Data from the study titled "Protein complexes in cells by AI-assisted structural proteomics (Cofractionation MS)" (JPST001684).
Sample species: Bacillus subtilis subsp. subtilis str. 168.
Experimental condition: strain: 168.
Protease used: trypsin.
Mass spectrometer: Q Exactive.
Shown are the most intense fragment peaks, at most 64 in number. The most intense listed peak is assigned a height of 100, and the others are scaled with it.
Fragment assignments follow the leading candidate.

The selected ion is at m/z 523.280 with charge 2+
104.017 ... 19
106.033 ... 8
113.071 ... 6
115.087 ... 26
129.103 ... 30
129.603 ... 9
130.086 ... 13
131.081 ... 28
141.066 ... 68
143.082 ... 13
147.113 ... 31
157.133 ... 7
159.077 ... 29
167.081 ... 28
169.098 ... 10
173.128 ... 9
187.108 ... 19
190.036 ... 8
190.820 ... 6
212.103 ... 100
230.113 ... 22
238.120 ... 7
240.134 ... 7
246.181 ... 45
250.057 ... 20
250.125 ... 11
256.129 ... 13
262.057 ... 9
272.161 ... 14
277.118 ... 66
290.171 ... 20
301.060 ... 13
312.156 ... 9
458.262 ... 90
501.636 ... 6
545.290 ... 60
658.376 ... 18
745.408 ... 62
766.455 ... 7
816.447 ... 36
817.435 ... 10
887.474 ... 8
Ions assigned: b3-H2O (212.103), y4 (458.262), b2-H2O (141.066), y7 (745.408), y5 (545.290), y8 (816.447), y1 (147.113), y1-H2O (129.103), b2 (159.077), a2 (131.081), internal AA-CO (115.087), b3 (230.113), y2 (290.171), y6 (658.376), y2-H2O (272.161), internal SPA (256.129), y1-NH3 (130.086), internal AA (143.082), internal PA (169.098), internal PAE[Methyl] (312.156), y9 (887.474), internal SPA-H2O (238.120)
Best hit: GTAASISPAE[Methyl]K
Estimated confidence: 90%
Other possibilities: none in contention
Theoretical neutral mass: 1044.5451 Da; Bond coverage: 8 of 10; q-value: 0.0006; Protein: Surfactin synthase subunit 1 (srfAA, P27206); Location: 2087-2097